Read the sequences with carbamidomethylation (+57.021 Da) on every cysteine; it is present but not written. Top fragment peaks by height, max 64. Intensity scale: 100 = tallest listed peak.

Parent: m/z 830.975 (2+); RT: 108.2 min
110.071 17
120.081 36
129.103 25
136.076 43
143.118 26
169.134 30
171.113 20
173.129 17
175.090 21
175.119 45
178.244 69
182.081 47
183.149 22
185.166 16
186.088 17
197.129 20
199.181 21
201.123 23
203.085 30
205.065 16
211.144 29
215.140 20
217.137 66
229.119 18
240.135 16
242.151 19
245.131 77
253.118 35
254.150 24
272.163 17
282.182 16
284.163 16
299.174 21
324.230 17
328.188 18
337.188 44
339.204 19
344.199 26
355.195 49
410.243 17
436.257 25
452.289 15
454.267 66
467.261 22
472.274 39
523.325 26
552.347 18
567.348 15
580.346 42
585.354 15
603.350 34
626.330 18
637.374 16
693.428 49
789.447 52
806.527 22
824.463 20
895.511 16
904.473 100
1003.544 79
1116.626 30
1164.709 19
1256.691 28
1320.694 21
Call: GITTVIGPAIGAIIMAY - 0.55 / GITTVIGPALGAIIMAY - 0.30
The I/L forms fit the peaks equally well.
Observed mass: 1659.935 Da
Assigned peaks, assuming the first: 136.076 -> imm Y, 143.118 -> a2, 171.113 -> b2, 182.081 -> y1, 242.151 -> internal-AIG, 253.118 -> y2, 254.150 -> b3-H2O, 272.163 -> b3, 282.182 -> internal-PAI, 339.204 -> internal-IGPA, 355.195 -> b4-H2O, 410.243 -> internal-PAIGA, 454.267 -> b5-H2O, 472.274 -> b5, 523.325 -> internal-PAIGAI, 567.348 -> b6-H2O, 585.354 -> b6, 1164.709 -> b13

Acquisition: Taxonomy: Moorella thermoacetica ATCC 39073. Sample details: strain: ATCC 39073. Enzymatic digestion was performed using trypsin. MS/MS on Orbitrap Fusion Lumos, fragmentation by HCD.